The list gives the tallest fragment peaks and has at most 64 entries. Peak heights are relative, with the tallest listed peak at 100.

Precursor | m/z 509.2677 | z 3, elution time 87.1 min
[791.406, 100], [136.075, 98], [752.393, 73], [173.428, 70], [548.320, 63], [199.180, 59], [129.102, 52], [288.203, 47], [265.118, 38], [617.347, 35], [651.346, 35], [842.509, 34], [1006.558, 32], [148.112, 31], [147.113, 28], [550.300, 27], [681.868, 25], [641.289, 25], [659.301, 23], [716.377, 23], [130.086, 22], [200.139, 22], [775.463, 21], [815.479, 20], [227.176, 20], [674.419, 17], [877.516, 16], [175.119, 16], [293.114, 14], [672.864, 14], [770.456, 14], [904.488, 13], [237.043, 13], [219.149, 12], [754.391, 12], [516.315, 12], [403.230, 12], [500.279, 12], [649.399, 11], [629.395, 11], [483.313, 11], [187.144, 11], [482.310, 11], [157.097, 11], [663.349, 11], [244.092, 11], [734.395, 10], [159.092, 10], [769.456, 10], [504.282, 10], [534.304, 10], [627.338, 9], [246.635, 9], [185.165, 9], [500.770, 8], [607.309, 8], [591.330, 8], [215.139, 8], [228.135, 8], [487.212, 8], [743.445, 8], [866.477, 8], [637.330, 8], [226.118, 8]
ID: YENIEEVNKFIK (0.99)
Modified residues: none
Chemical formula: C70H108N16O22
Explained intensity: 27%
Annotation:
ion	m/z
y1-H2O	129.102
y1-NH3	130.086
immonium Y	136.075
y1	147.113
a2	265.118
b2	293.114
y10 2+	617.347
y5	649.399
y11-H2O 2+	672.864
y11 2+	681.868
y7	877.516
y8	1006.558

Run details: The sample: material: cell lysate; treatment: vehicle (DMSO); time: 4 h. The digest was prepared with trypsin. MS used: Orbitrap Fusion.